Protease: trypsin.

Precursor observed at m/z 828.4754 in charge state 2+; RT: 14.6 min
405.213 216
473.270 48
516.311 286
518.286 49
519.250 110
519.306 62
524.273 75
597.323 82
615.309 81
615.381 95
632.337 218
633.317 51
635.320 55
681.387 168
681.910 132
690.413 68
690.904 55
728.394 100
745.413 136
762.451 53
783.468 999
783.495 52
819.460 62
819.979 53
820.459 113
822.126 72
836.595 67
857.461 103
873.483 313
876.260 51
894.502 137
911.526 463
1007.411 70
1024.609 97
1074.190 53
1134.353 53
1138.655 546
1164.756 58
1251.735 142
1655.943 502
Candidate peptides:
1. YLQLNLQPAVGQALK	0.99
Modifications: none; Chemical formula: C76H126N20O21; Calculated monoisotopic mass: 1654.9406 Da; Precursor mass error: -2.7 ppm; Intensity explained: 71%; Bond coverage: 7 of 14; Measured neutral mass: 1654.936 Da; Order not fixed by the main ion series: Y1-Q3, P8-A9, G11-K15
Peak assignments:
- b3, 405.213
- y5, 516.311
- b5-NH3, 615.309
- y6, 615.381
- b5, 632.337
- b6-NH3, 728.394
- b6, 745.413
- y8, 783.468
- parent-H2O²⁺, 819.460
- b7, 873.483
- y9-NH3, 894.502
- y9, 911.526
- y10, 1024.609
- y11, 1138.655
- y12, 1251.735
- parent, 1655.943